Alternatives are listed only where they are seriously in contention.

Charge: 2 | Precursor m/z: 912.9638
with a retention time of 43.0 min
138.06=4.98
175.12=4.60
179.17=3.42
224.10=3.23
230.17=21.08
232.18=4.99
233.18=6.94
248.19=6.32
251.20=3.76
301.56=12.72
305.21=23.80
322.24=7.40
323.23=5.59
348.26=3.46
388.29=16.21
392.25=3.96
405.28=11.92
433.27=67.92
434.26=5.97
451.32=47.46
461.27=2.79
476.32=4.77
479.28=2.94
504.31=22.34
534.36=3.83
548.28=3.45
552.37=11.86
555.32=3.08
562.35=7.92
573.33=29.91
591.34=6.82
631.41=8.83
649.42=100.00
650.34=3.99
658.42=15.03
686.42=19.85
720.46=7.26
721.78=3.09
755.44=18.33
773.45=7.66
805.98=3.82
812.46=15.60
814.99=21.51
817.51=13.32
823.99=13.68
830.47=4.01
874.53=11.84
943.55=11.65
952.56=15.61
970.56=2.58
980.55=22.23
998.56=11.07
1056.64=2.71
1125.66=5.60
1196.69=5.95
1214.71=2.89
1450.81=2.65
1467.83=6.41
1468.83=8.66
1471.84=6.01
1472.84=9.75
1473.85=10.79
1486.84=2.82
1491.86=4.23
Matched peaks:
y3	649.42
b1	433.27
y1	451.32
b3-H3PO4	573.33
cleaved tag	305.21
b2	504.31
b4-H3PO4	686.42
y5	817.51
a1	405.28
y2	552.37
y6	874.53
y7-H3PO4	943.55
y3-H2O	631.41
y4	720.46
a2	476.32
y2-H2O	534.36
y8-H3PO4	1056.64
Hits:
1. (+304.21)-QAS(+79.97)IS(+79.97)GPAPTK(+304.21) 0.99
Modified residues: a TMTpro tag on the N-terminus, phosphorylation on S3, phosphorylation on S5 and a TMTpro tag on K11
Theoretical neutral mass: 1823.9081 Da
Mass error: +2.7 ppm
Explained intensity: 52%
Protein: Synapsin-1 (Syn1, O88935)
Precursor neutral mass: 1823.913 Da
Order not shown by the fragments: S3-S5

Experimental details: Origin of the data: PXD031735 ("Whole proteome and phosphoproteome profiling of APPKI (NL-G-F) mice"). Origin (species): Mus musculus. Digestion protease: trypsin. Mass spectrometer Q Exactive HF, fragmentation HCD.